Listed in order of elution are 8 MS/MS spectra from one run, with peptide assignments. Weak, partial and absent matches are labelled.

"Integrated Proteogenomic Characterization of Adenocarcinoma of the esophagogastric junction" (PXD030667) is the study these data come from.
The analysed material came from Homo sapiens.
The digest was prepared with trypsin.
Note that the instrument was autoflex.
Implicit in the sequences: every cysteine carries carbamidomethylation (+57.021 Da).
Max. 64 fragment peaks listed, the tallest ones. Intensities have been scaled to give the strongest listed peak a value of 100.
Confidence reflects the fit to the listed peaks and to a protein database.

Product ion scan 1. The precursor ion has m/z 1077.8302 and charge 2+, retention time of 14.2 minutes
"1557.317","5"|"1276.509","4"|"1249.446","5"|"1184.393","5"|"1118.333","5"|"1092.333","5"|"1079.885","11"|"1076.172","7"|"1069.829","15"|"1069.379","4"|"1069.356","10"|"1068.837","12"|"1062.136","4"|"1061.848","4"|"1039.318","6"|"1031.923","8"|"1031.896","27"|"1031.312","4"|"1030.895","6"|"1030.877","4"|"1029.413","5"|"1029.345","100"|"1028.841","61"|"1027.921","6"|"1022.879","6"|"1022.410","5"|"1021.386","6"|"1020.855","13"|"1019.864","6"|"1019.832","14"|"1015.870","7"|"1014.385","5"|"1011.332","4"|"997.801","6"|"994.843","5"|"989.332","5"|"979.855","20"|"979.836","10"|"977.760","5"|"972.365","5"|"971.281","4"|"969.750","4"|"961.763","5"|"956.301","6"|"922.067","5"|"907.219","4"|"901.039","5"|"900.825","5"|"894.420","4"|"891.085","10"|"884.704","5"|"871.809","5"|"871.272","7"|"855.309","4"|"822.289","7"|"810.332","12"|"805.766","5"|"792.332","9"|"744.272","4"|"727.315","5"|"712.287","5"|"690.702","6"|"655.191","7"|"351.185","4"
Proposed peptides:
  S(ph)LDDSEEDDDEDS(ph)GHSSR, 0.20
  SLDDS(ph)EEDDDEDS(ph)GHSSR, 0.10
  S(ph)LDDSEEDDDEDSGHS(ph)SR, 0.10
  S(ph)LDDSEEDDDEDSGHSS(ph)R, 0.10
Localization is not certain.
Labelled peaks (best match): 727.315 (y(7)-H3PO4), 871.272 (y(15)-H2O++), 971.281 (b(8)), 1028.841 (parent-H3PO4++), 1029.345 (parent-H3PO4++ isotope), 1068.837 (parent-H2O++), 1069.356 (y(9)), 1184.393 (y(10))

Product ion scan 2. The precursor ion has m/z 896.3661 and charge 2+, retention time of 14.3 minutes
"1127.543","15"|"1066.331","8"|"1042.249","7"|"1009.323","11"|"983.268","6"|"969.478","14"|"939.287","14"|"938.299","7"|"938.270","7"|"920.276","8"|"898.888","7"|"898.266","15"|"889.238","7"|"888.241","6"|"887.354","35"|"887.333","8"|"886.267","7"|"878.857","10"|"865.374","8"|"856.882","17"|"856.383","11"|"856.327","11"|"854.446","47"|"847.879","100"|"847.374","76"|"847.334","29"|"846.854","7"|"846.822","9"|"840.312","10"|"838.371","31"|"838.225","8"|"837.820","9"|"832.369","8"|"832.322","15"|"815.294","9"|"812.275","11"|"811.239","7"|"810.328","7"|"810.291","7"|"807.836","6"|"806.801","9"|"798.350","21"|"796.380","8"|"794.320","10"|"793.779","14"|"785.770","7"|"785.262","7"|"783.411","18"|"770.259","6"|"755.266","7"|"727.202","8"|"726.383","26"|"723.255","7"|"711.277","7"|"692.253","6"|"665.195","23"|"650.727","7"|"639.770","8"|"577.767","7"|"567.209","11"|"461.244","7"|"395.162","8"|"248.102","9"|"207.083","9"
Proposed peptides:
  HS(ph)STGDSADAGPPAAGSAR, 0.60
  HSS(ph)TGDSADAGPPAAGSAR, 0.15
  HSST(ph)GDSADAGPPAAGSAR, 0.10
Localization is not certain.
Labelled peaks (best match): 395.162 (b(4)-H3PO4), 461.244 (y(5)), 567.209 (b(6)-H3PO4), 665.195 (b(6)), 726.383 (y(8)), 783.411 (y(9)), 840.312 (b(9)-H3PO4), 847.374 (parent-H3PO4++), 847.879 (parent-H3PO4++ isotope), 854.446 (y(10)), 887.354 (parent-H2O++), 920.276 (b(9)-H2O), 938.299 (b(9)), 969.478 (y(11)), 1009.323 (b(10)), 1066.331 (b(11)), 1127.543 (y(13))

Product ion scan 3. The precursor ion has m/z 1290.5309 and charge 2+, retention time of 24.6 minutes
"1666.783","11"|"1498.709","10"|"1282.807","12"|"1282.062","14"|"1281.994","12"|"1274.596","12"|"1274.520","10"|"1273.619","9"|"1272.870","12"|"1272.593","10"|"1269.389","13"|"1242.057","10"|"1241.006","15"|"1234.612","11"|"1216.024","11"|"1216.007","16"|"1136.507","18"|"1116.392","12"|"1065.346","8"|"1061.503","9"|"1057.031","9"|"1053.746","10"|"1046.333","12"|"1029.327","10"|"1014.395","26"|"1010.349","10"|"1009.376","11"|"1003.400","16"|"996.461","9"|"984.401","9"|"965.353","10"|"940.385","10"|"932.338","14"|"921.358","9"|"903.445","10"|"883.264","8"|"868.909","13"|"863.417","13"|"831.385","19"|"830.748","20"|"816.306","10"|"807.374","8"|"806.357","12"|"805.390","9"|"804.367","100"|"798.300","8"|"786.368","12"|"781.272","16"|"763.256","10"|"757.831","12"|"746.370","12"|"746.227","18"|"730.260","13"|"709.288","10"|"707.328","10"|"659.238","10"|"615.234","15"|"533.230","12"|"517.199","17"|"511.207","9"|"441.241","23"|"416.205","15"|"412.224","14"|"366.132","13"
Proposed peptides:
  QENSSNSS(ph)PAPEPNSAVPSDGTEAK, 0.85
Modifications: phosphorylation on S8
Monoisotopic mass: 2579.0661 Da
Order not fixed by the main ion series: Q1-S8, P9-A10, P11-E12, P13-N14, S15-A16, S19-K25
Labelled peaks: 707.328 (y(7)), 730.260 (b(7)-NH3), 786.368 (y(8)-H2O), 804.367 (y(8)), 816.306 (b(8)-H3PO4), 903.445 (y(9)), 984.401 (b(10)-H3PO4), 1061.503 (y(11)), 1065.346 (b(10)-NH3), 1272.593 (y(13)), 1498.709 (y(15)), 1666.783 (y(17))

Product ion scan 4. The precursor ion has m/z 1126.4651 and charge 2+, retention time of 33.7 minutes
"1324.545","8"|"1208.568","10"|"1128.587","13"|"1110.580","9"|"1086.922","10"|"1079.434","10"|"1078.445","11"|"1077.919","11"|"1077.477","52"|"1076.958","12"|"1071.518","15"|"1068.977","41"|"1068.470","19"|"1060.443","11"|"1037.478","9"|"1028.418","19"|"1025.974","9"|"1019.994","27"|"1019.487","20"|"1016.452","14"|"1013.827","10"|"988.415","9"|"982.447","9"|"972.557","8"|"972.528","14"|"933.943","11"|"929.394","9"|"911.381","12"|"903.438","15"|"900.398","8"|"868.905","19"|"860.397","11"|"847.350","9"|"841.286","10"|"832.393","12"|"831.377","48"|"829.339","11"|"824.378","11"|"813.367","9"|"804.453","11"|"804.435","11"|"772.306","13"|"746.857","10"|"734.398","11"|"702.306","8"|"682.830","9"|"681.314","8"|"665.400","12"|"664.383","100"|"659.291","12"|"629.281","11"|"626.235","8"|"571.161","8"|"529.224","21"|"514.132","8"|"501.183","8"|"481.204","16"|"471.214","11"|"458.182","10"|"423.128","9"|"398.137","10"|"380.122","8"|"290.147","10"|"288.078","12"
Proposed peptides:
  GDDLGAQDGVSS(ph)PAAS(ph)PGHVVR, 0.70
  GDDLGAQDGVS(ph)SPAAS(ph)PGHVVR, 0.15
Localization is not certain.
Labelled peaks (best match): 288.078 (b(3)), 458.182 (b(5)), 529.224 (b(6)), 664.383 (y(6)), 772.306 (b(8)), 804.453 (y(8)-H3PO4), 813.367 (y(7)-H2O), 829.339 (b(9)), 831.377 (y(7)), 911.381 (b(10)-NH3), 933.943 (y(19)-H3PO4++), 972.528 (y(10)-H3PO4), 1077.477 (parent-H3PO4++), 1324.545 (y(12))

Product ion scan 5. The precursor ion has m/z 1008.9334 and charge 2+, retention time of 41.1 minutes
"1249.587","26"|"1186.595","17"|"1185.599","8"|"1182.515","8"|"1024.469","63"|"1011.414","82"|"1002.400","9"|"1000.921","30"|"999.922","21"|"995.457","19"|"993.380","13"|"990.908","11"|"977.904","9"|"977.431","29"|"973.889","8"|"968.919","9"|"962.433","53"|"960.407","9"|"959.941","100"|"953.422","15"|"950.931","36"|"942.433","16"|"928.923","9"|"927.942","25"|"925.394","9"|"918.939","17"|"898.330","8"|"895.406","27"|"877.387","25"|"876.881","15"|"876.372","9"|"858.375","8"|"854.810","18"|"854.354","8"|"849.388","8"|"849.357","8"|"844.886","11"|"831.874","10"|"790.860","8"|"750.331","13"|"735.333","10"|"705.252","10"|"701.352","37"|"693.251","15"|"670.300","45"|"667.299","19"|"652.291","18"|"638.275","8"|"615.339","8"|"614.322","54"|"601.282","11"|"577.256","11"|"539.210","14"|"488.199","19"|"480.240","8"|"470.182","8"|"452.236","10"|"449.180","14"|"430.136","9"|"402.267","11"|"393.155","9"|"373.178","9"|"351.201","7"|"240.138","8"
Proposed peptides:
  EKDDLS(ph)PQPLM(ox)TDFER, 0.90
Modifications: phosphorylation on S6 and oxidation on M11
Monoisotopic mass: 2015.8547 Da
Order not fixed by the main ion series: E1-D3, P7-Q8, P9-M11, T12-R16
Labelled peaks: 240.138 (b(2)-H2O), 373.178 (b(3)), 470.182 (b(4)-H2O), 488.199 (b(4)), 601.282 (b(5)), 667.299 (y(5)), 670.300 (b(6)-H3PO4), 895.406 (b(8)-H3PO4), 959.941 (parent-H3PO4++), 993.380 (b(8)), 999.922 (parent-H2O++), 1024.469 (y(8)), 1249.587 (y(10))

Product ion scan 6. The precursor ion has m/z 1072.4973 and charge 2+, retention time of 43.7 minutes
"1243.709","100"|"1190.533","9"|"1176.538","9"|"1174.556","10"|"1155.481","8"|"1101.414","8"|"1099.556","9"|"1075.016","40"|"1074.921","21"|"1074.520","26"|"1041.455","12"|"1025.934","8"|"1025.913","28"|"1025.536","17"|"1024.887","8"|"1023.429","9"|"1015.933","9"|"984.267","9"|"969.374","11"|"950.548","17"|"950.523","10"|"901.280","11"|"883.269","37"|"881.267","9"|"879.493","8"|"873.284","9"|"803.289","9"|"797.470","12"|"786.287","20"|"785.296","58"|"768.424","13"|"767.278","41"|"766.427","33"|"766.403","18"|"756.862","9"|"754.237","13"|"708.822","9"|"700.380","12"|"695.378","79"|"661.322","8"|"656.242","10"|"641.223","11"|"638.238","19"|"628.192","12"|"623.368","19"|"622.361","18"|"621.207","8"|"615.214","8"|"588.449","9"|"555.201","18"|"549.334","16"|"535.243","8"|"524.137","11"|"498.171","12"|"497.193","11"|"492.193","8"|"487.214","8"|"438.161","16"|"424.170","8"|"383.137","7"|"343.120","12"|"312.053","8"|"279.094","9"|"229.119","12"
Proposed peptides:
  GSS(ph)ETETEPPVALAPGPAPTR, 0.40
  GSSET(ph)ETEPPVALAPGPAPTR, 0.30
  GS(ph)SETETEPPVALAPGPAPTR, 0.15
Localization is not certain.
Labelled peaks (best match): 343.120 (b(4)-H3PO4), 524.137 (b(5)-H2O), 549.334 (PPVALA internal), 622.361 (y(13)++), 695.378 (y(7)), 754.237 (b(7)-H2O), 766.427 (y(8)), 873.284 (a(8)), 879.493 (y(9)), 883.269 (b(8)-H2O), 901.280 (b(8)), 950.548 (y(10)), 1243.709 (y(13))

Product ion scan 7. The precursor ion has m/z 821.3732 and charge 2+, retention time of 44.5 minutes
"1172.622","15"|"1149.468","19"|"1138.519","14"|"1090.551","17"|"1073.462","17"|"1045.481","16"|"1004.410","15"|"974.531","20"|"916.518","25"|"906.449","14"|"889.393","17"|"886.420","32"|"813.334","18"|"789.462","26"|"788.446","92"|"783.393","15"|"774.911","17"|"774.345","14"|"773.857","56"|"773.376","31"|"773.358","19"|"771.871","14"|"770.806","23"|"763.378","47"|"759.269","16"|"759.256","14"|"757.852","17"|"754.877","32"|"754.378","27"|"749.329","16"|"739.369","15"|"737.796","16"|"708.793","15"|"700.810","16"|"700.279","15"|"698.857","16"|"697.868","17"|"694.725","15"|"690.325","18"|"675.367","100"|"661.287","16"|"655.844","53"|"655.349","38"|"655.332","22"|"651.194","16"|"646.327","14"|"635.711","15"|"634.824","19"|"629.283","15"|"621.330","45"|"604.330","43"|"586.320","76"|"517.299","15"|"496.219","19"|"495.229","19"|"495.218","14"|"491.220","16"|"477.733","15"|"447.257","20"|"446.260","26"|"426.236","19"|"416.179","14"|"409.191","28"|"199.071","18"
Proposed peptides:
  (ac)-SSSS(ph)PTGQIASAADIK, 0.55
  (ac)-S(ph)SSSPTGQIASAADIK, 0.15
  (ac)-SS(ph)SSPTGQIASAADIK, 0.10
  (ac)-SSS(ph)SPTGQIASAADIK, 0.10
Localization is not certain.
Labelled peaks (best match): 199.071 (b(2)-H2O), 446.260 (y(4)), 517.299 (y(5)), 586.320 (y(12)++), 604.330 (y(6)), 675.367 (y(7)), 788.446 (y(8)), 916.518 (y(9))

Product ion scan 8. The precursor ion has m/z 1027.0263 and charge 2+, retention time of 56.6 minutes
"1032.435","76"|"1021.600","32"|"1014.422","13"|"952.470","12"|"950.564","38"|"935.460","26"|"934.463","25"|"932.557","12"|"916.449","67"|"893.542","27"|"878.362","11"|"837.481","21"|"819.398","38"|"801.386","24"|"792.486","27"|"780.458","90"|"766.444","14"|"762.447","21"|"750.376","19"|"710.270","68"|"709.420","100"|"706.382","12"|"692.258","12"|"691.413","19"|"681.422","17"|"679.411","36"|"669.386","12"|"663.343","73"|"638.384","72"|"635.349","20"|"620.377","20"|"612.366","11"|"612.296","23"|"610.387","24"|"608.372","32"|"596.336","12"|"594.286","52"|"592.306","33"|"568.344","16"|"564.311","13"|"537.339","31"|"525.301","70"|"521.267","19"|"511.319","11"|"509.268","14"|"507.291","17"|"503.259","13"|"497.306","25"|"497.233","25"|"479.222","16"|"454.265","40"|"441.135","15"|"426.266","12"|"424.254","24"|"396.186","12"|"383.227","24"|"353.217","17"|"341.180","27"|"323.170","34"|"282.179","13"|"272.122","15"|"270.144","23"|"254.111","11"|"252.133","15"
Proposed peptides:
  TPALAALAALGAPGPAPTAASS(ph)P, 0.50
  TPALAALAALGAPGPAPTAAS(ph)SP, 0.45
Localization is not certain.
Labelled peaks (best match): 252.133 (b(3)-H2O), 270.144 (b(3)), 272.122 (y(3)-H3PO4), 282.179 (PAL internal), 323.170 (APGP internal), 341.180 (APTA internal), 353.217 (PALA internal), 383.227 (b(4)), 424.254 (PALAA internal), 426.266 (a(5)), 441.135 (y(4)), 454.265 (b(5)), 497.306 (a(6)), 507.291 (b(6)-H2O), 509.268 (PAPTAA internal), 521.267 (PGPAPT internal), 525.301 (b(6)), 537.339 (PALAAL internal), 610.387 (a(7)), 612.296 (y(7)-H3PO4), 620.377 (b(7)-H2O), 638.384 (b(7)), 681.422 (a(8)), 691.413 (b(8)-H2O), 692.258 (y(7)-H2O), 709.420 (b(8)), 710.270 (y(7)), 762.447 (b(9)-H2O), 780.458 (b(9)), 878.362 (y(9)), 893.542 (b(10)), 932.557 (b(11)-H2O), 934.463 (y(11)-H3PO4), 935.460 (y(11)-H3PO4 isotope), 950.564 (b(11)), 1014.422 (y(11)-H2O), 1021.600 (b(12)), 1032.435 (y(11))